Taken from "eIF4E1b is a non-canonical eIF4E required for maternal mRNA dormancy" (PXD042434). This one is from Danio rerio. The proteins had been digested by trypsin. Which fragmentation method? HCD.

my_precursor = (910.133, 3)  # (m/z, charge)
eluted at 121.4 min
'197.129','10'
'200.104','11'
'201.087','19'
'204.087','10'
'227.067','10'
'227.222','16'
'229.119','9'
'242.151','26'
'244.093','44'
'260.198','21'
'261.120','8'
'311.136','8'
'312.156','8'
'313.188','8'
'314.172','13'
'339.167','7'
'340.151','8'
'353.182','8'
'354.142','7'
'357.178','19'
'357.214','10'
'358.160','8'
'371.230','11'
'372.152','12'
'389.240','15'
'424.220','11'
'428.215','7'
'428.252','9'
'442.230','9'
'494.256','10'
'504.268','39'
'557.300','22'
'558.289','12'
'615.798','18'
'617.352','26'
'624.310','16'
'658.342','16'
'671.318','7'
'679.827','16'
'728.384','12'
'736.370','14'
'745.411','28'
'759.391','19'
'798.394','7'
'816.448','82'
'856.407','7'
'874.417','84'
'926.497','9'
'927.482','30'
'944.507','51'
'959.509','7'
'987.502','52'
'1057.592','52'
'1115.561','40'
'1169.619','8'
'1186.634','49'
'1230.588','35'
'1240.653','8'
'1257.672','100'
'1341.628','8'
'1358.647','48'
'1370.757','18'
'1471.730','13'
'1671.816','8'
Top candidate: KLDAETTDLQDQIAELQAQIDELK
Confidence in the match: 99%
Mods: none
Protein: Myosin-10 isoform X1 (myh10, A0A8M3BA62)
Protein positions: 1100-1123
Precursor neutral mass: 2727.377 Da
Annotated peaks:
'197.129','10' ?
'200.104','11' internal-QA
'201.087','19' internal-AE
'204.087','10' ?
'227.067','10' ?
'227.222','16' ?
'229.119','9' internal-LD
'242.151','26' internal-LQ
'244.093','44' internal-QD
'260.198','21' y2+
'261.120','8' ?
'311.136','8' ?
'312.156','8' ?
'313.188','8' internal-QIA
'314.172','13' internal-IAE
'339.167','7' ?
'340.151','8' internal-IDE-H2O
'353.182','8' ?
'354.142','7' ?
'357.178','19' internal-DLQ
'357.214','10' b3+
'358.160','8' internal-IDE
'371.230','11' y3-H2O+
'372.152','12' internal-QDQ
'389.240','15' y3+
'424.220','11' ?
'428.215','7' internal-DQIA
'428.252','9' b4+
'442.230','9' internal-QIAE
'494.256','10' b9++
'504.268','39' y4+
'557.300','22' b5+
'558.289','12' b10++
'615.798','18' b11++
'617.352','26' y5+
'624.310','16' ?
'658.342','16' b6+
'671.318','7' b12-NH3++
'679.827','16' b12++
'728.384','12' y6-NH3+
'736.370','14' b13++
'745.411','28' y6+
'759.391','19' b7+
'798.394','7' ?
'816.448','82' y7+
'856.407','7' b8-H2O+
'874.417','84' b8+
'926.497','9' y8-H2O+
'927.482','30' y8-NH3+
'944.507','51' y8+
'959.509','7' a9+
'987.502','52' b9+
'1057.592','52' y9+
'1115.561','40' b10+
'1169.619','8' ?
'1186.634','49' y10+
'1230.588','35' b11+
'1240.653','8' y11-NH3+
'1257.672','100' y11+
'1341.628','8' b12-NH3+
'1358.647','48' b12+
'1370.757','18' y12+
'1471.730','13' b13+
'1671.816','8' b15+